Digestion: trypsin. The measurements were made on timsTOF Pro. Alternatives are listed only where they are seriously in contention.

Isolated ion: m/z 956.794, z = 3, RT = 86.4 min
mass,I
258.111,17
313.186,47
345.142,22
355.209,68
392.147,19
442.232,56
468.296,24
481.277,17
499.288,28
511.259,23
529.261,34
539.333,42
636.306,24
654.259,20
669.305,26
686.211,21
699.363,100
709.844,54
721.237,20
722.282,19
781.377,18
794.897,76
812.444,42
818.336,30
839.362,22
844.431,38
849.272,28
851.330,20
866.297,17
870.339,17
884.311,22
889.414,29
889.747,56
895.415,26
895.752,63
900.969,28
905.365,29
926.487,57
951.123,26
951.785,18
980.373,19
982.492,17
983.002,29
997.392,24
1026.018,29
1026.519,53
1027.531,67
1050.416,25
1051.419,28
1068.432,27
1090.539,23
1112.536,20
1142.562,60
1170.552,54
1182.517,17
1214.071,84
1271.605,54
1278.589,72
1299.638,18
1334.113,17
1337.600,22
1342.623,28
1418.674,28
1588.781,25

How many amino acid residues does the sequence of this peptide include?
Residue count: 25.

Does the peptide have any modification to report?
Yes, it has carbamidomethylation on C6 and carbamidomethylation on C20.

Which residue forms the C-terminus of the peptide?
That is lysine (K).

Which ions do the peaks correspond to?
{"internal-QE": 258.111, "b3": 313.186, "internal-QES": 345.142, "y3": 355.209, "internal-FED": 392.147, "b4": 442.232, "y4": 468.296, "b5": 529.261, "y5": 539.333, "y11 2+": 636.306, "y6": 699.363, "y12 2+": 709.844, "y14 2+": 794.897, "y7": 812.444, "b7": 818.336, "y15 2+": 844.431, "y23 3+": 895.415, "y23 3+ 13C": 895.752, "y16 2+": 900.969, "b8": 905.365, "y8": 926.487, "prec-NH3 3+": 951.123, "y17 2+": 982.492, "y17 2+ 13C": 983.002, "y18 2+": 1026.018, "y18 2+ 13C": 1026.519, "y9": 1027.531, "b9-H2O": 1050.416, "b9-H2O 13C": 1051.419, "b9": 1068.432, "y19 2+": 1090.539, "y10": 1142.562, "y20 2+": 1170.552, "y21 2+": 1214.071, "y11": 1271.605, "y22 2+": 1278.589, "y23-NH3 2+": 1334.113, "b12": 1337.600, "y23 2+": 1342.623, "y12": 1418.674, "y14": 1588.781}

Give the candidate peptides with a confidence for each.
ALQESC[+57.0215]ESYLVGLFEDTNLC[+57.0215]AIHAK (0.99)